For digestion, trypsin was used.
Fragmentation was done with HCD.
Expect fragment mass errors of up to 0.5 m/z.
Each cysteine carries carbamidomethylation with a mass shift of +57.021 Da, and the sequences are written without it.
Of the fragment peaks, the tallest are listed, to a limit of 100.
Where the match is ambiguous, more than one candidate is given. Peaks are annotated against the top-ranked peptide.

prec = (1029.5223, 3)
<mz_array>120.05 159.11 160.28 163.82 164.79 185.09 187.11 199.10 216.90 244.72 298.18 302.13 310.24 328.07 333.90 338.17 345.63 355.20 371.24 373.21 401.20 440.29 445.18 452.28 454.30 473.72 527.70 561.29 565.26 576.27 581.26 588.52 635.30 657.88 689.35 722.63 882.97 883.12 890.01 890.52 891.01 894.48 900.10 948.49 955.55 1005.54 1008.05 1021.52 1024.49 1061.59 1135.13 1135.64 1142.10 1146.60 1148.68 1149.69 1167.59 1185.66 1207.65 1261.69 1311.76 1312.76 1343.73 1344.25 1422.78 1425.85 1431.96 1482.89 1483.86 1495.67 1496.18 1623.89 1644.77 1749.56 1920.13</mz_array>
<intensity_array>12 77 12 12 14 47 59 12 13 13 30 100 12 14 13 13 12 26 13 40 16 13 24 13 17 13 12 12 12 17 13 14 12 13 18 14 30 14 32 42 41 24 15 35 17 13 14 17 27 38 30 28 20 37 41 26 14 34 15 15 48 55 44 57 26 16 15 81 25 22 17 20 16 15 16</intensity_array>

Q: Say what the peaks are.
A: 185.09 [y1], 298.18 [y2], 440.29 [y4], 894.48 [y8], 1146.60 [y10], 1422.78 [y12], 882.97 [y16++], 948.49 [y17++], 1061.59 [y19++], 1135.13 [y20++], 1185.66 [y21++], 1343.73 [y24++], 187.11 [b2], 302.13 [b3], 401.20 [b4], 635.30 [y6-NH3], 159.11 [a2], 373.21 [a4], 689.35 [a7], 120.05 [immonium F]

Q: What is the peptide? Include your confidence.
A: SVDVTNTTFLLMAASIYLHDQNPDAALR[+10.0083] (99%)

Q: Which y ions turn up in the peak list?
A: y1, y2, y4, y8, y10, y12, y16, y17, y19, y20, y21 and y24.